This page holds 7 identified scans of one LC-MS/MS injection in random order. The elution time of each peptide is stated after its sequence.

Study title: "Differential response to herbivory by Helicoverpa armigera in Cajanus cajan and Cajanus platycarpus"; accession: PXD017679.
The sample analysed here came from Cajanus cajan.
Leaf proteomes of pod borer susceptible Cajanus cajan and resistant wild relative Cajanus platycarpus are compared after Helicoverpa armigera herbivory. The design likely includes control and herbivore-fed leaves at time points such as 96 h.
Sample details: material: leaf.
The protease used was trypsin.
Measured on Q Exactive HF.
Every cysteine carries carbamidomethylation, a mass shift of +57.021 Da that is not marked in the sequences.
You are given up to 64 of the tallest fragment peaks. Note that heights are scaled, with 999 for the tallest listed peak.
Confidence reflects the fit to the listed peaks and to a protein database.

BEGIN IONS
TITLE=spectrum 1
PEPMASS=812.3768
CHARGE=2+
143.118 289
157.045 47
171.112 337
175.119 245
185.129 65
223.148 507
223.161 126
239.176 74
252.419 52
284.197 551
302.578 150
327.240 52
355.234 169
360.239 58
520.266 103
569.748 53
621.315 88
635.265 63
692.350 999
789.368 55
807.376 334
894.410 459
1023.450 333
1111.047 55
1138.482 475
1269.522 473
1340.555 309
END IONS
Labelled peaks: 175.119 -> y1, 360.239 -> y3, 520.266 -> y4, 621.315 -> y5, 692.350 -> y6, 807.376 -> y7, 894.410 -> y8, 1023.450 -> y9, 1138.482 -> y10, 569.748 -> y10^2, 1269.522 -> y11, 635.265 -> y11^2, 1340.555 -> y12, 171.112 -> b2, 284.197 -> b3, 355.234 -> b4, 789.368 -> y7-H2O, 143.118 -> a2, 327.240 -> a4, 185.129 -> int LA
Suggested sequence: GILAMDESN[Deamidated]ATCGKR
Confidence: 99%
tR = 49.9 min

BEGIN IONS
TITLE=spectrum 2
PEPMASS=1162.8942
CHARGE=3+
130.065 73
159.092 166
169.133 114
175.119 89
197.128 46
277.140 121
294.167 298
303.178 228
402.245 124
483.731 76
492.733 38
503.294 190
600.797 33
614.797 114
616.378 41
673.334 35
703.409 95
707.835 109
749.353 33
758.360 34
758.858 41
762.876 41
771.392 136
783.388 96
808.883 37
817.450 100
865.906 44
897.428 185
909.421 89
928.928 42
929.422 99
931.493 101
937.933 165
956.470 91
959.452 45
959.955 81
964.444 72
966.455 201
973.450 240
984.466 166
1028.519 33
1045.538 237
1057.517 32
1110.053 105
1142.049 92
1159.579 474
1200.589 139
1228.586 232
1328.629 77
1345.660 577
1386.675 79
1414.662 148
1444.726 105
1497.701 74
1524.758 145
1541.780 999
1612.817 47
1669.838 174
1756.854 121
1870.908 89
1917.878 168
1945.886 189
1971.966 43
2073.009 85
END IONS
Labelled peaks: 175.119 -> y1, 303.178 -> y3, 402.245 -> y4, 503.294 -> y5, 616.378 -> y6, 703.409 -> y7, 817.450 -> y8, 931.493 -> y9, 1045.538 -> y10, 1159.579 -> y11, 1345.660 -> y12, 673.334 -> y12^2, 1444.726 -> y13, 1541.780 -> y14, 771.392 -> y14^2, 1612.817 -> y15, 1669.838 -> y16, 1870.908 -> y18, 1971.966 -> y19, 2073.009 -> y20, 294.167 -> b2, 783.388 -> b7, 897.428 -> b8, 984.466 -> b9, 492.733 -> b9^2, 1228.586 -> b11, 614.797 -> b11^2, 1414.662 -> b12, 707.835 -> b12^2, 758.360 -> b13^2, 808.883 -> b14^2, 865.906 -> b15^2, 909.421 -> b16^2, 937.933 -> b17^2, 1945.886 -> b18, 973.450 -> b18^2, 1028.519 -> y10-NH3, 1328.629 -> y12-NH3, 1524.758 -> y14-NH3, 762.876 -> y14-NH3^2, 277.140 -> b2-NH3, 966.455 -> b9-H2O, 483.731 -> b9-H2O^2, 1497.701 -> b13-H2O, 749.353 -> b13-H2O^2, 928.928 -> b17-H2O^2, 929.422 -> b17-NH3^2, 964.444 -> b18-H2O^2, 956.470 -> a9, 1200.589 -> a11, 1386.675 -> a12, 169.133 -> int PV-CO, 197.128 -> int PV, 159.092 -> imm(W), 758.858 -> b13^2 iso1
Suggested sequence: HRPSSAFNSPFWTTNSGAPVWNNNNSLTVGAR
Confidence: 99%
tR = 83.5 min

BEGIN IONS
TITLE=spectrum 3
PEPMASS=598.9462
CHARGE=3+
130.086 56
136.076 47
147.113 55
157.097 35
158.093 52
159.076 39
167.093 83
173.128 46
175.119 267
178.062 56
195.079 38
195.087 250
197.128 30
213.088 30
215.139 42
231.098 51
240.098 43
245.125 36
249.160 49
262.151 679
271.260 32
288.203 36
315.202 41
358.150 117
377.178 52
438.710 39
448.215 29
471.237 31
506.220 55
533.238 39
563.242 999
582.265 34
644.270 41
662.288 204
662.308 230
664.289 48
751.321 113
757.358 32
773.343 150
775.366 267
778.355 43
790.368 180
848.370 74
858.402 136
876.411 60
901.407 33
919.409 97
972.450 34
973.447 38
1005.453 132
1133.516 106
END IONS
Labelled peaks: 175.119 -> y1, 262.151 -> y2, 377.178 -> y3, 506.220 -> y4, 563.242 -> y5, 662.308 -> y6, 790.368 -> y7, 919.409 -> y8, 533.238 -> b5, 775.366 -> b7, 876.411 -> b8, 438.710 -> b8^2, 1005.453 -> b9, 1133.516 -> b10, 158.093 -> y1-NH3, 245.125 -> y2-NH3, 773.343 -> y7-NH3, 901.407 -> y8-H2O, 644.270 -> b6-H2O, 757.358 -> b7-H2O, 858.402 -> b8-H2O, 157.097 -> int VG, 197.128 -> int IT-H2O, 213.088 -> int TE-H2O, 215.139 -> int IT, 231.098 -> int TE
Suggested sequence: KMEGSEITEQVGEDSR
Confidence: 99%
tR = 41.3 min

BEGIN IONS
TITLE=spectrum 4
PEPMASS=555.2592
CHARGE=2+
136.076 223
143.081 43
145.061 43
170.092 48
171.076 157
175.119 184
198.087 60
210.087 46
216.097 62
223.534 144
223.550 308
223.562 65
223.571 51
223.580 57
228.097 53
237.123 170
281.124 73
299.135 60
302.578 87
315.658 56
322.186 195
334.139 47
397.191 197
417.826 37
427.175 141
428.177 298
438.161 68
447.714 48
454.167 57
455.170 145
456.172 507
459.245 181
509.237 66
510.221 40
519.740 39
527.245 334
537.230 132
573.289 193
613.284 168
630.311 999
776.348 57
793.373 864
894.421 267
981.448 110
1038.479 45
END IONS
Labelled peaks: 175.119 -> y1, 322.186 -> y2, 459.245 -> y3, 573.289 -> y4, 630.311 -> y5, 315.658 -> y5^2, 793.373 -> y6, 397.191 -> y6^2, 894.421 -> y7, 447.714 -> y7^2, 981.448 -> y8, 1038.479 -> y9, 519.740 -> y9^2, 216.097 -> b3, 537.230 -> b6, 613.284 -> y5-NH3, 776.348 -> y6-NH3, 198.087 -> b3-H2O, 299.135 -> b4-H2O, 509.237 -> a6, 145.061 -> int GS, 136.076 -> imm(Y)
Suggested sequence: AGSTYGNHFR
Confidence: 99%
tR = 23.8 min

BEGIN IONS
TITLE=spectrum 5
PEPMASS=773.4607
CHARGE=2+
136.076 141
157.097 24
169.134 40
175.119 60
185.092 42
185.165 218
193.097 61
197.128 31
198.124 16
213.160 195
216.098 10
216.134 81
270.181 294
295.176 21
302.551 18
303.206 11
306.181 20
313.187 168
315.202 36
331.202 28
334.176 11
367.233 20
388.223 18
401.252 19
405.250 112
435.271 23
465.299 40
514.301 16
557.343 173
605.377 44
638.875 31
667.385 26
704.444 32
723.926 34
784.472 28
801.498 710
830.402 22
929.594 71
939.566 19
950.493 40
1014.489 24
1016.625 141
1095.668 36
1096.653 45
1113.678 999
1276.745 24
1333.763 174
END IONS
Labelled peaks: 175.119 -> y1, 435.271 -> y3, 605.377 -> y5, 704.444 -> y6, 801.498 -> y7, 401.252 -> y7^2, 929.594 -> y8, 465.299 -> y8^2, 1016.625 -> y9, 1113.678 -> y10, 557.343 -> y10^2, 1276.745 -> y11, 638.875 -> y11^2, 1333.763 -> y12, 667.385 -> y12^2, 723.926 -> y13^2, 213.160 -> b2, 270.181 -> b3, 784.472 -> y7-NH3, 1095.668 -> y10-H2O, 1096.653 -> y10-NH3, 185.165 -> a2, 157.097 -> int VG, 169.134 -> int PV-CO, 185.092 -> int PS, 197.128 -> int PV, 198.124 -> int SK-H2O, 216.134 -> int SK, 295.176 -> int PSK-H2O, 313.187 -> int PSK, 334.176 -> int LGY, 367.233 -> int PVGL, 514.301 -> int PVGLF, 136.076 -> imm(Y)
Suggested sequence: VLGYPSKPVGLFIR
Confidence: 99%
tR = 80.5 min

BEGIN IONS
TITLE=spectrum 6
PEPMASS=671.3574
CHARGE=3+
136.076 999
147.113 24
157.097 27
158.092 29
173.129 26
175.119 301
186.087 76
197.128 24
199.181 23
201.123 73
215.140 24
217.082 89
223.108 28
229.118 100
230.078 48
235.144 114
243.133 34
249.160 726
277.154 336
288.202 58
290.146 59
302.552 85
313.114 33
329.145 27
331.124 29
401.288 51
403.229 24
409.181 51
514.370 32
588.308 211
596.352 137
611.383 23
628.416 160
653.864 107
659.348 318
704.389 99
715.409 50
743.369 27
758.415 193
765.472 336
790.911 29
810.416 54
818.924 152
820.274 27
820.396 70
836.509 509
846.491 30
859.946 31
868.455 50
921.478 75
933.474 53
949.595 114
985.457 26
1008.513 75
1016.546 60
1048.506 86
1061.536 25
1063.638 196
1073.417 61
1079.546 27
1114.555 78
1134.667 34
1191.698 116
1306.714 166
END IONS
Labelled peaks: 175.119 -> y1, 288.202 -> y2, 401.288 -> y3, 514.370 -> y4, 628.416 -> y5, 765.472 -> y6, 836.509 -> y7, 949.595 -> y8, 1063.638 -> y9, 1134.667 -> y10, 1191.698 -> y11, 596.352 -> y11^2, 1306.714 -> y12, 653.864 -> y12^2, 704.389 -> y13^2, 818.924 -> y16^2, 868.455 -> y17^2, 277.154 -> b2, 158.092 -> y1-NH3, 611.383 -> y5-NH3, 810.416 -> y16-NH3^2, 859.946 -> y17-NH3^2, 249.160 -> a2, 157.097 -> int VG, 186.087 -> int AN, 217.082 -> int DT, 230.078 -> int GGD, 329.145 -> int VGGD, 331.124 -> int GGDT, 136.076 -> imm(Y)
Suggested sequence: LYVGGDTN[Deamidated]GANIAHNLLIR
Confidence: 99%
tR = 82.6 min

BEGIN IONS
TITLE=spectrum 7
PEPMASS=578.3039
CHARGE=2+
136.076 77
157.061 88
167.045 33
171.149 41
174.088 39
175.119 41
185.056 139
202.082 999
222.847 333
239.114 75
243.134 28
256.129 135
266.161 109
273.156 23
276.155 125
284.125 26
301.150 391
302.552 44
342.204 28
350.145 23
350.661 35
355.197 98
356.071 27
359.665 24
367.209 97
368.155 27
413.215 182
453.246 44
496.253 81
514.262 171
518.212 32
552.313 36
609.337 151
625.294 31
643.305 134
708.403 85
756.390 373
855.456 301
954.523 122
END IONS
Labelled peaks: 276.155 -> y2, 413.215 -> y3, 514.262 -> y4, 643.305 -> y5, 756.390 -> y6, 855.456 -> y7, 954.523 -> y8, 202.082 -> b2, 301.150 -> b3, 496.253 -> y4-H2O, 625.294 -> y5-H2O, 185.056 -> b2-NH3, 284.125 -> b3-NH3, 174.088 -> a2, 273.156 -> a3, 239.114 -> int TH, 243.134 -> int IE, 266.161 -> int HK, 342.204 -> int VIE, 350.145 -> int ETH-H2O, 367.209 -> int THK, 368.155 -> int ETH
Suggested sequence: SNVVIETHKE
Confidence: 99%
tR = 26.7 min